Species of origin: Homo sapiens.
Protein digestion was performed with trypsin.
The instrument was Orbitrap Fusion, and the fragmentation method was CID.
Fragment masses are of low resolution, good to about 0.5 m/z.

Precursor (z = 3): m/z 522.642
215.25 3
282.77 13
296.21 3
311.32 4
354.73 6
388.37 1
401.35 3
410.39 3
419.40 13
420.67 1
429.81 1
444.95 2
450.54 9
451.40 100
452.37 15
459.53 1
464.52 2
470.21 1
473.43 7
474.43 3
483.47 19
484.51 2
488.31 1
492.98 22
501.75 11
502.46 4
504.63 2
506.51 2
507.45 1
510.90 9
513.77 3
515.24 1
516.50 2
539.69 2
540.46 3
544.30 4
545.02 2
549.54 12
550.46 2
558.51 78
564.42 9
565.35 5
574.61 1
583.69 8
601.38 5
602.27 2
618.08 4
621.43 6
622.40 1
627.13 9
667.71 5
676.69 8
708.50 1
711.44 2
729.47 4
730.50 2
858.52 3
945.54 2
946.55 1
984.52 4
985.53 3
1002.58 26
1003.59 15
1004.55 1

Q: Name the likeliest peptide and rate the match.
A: {"LTVSSLQESGLK[TMTpro]": "99%"}

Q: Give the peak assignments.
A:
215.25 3 b(2)
282.77 13 y(2)²⁺
296.21 3 b(3)-H2O
311.32 4 y(3)²⁺
354.73 6 y(4)²⁺
388.37 1 unknown
401.35 3 b(4)
410.39 3 unknown
419.40 13 y(5)²⁺
420.67 1 unknown
429.81 1 unknown
444.95 2 unknown
450.54 9 unknown
451.40 100 y(1)
452.37 15 y(1) isotope
459.53 1 unknown
464.52 2 unknown
470.21 1 unknown
473.43 7 b(9)²⁺
474.43 3 unknown
483.47 19 y(6)²⁺
484.51 2 unknown
488.31 1 unknown
492.98 22 b(10)-H2O²⁺
501.75 11 b(10)²⁺
502.46 4 unknown
504.63 2 unknown
506.51 2 unknown
507.45 1 unknown
510.90 9 unknown
513.77 3 unknown
515.24 1 unknown
516.50 2 unknown
539.69 2 unknown
540.46 3 unknown
544.30 4 unknown
545.02 2 unknown
549.54 12 b(11)-H2O²⁺
550.46 2 unknown
558.51 78 b(11)²⁺
564.42 9 y(2)
565.35 5 y(2) isotope
574.61 1 unknown
583.69 8 y(8)²⁺
601.38 5 b(6)
602.27 2 b(6) isotope
618.08 4 unknown
621.43 6 y(3)
622.40 1 y(3) isotope
627.13 9 y(9)²⁺
667.71 5 unknown
676.69 8 y(10)²⁺
708.50 1 unknown
711.44 2 unknown
729.47 4 b(7)
730.50 2 b(7) isotope
858.52 3 b(8)
945.54 2 b(9)
946.55 1 b(9) isotope
984.52 4 b(10)-H2O
985.53 3 unknown
1002.58 26 b(10)
1003.59 15 b(10) isotope
1004.55 1 unknown

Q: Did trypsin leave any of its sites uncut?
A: Missed cleavages: none.

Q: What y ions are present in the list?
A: y1, y2, y3, y4, y5, y6, y8, y9 and y10.

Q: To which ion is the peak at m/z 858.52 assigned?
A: The ion observed at m/z 858.52 is b(8). It represents the first 8 residues (LTVSSLQE), charge 1+.